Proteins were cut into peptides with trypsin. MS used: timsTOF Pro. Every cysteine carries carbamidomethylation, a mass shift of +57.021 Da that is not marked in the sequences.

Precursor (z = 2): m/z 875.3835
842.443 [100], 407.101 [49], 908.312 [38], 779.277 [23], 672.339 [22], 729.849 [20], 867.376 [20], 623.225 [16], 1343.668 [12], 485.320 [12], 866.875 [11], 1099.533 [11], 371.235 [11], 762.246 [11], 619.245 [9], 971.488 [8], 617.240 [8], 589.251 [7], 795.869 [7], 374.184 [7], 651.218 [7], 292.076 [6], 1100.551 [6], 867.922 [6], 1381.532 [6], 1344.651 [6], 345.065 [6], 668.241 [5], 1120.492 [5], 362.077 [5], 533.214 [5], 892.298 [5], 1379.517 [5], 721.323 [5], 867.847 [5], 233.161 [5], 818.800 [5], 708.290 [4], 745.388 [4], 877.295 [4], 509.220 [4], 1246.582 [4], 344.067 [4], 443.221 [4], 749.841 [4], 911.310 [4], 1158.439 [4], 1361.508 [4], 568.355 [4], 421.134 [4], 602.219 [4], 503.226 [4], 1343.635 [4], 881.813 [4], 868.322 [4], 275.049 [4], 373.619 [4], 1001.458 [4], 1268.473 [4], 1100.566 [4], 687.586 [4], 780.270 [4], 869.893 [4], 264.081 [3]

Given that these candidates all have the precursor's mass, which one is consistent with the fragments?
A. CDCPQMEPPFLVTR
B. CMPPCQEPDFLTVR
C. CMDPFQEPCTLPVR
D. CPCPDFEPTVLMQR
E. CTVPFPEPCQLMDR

Answer C: CMDPFQEPCTLPVR.

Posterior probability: 0.99
Ion assignments: 842.443: y7, 407.101: b3, 908.312: b7, 779.277: b6, 672.339: y11++, 729.849: y12++, 867.376: p-NH3++ isotope, 623.225: a5, 1343.668: y11, 866.875: p-NH3++, 1099.533: y9, 371.235: y3, 762.246: b6-NH3, 971.488: y8, 651.218: b5, 292.076: b2, 1379.517: b11, 745.388: y6, 1361.508: b11-H2O, 264.081: a2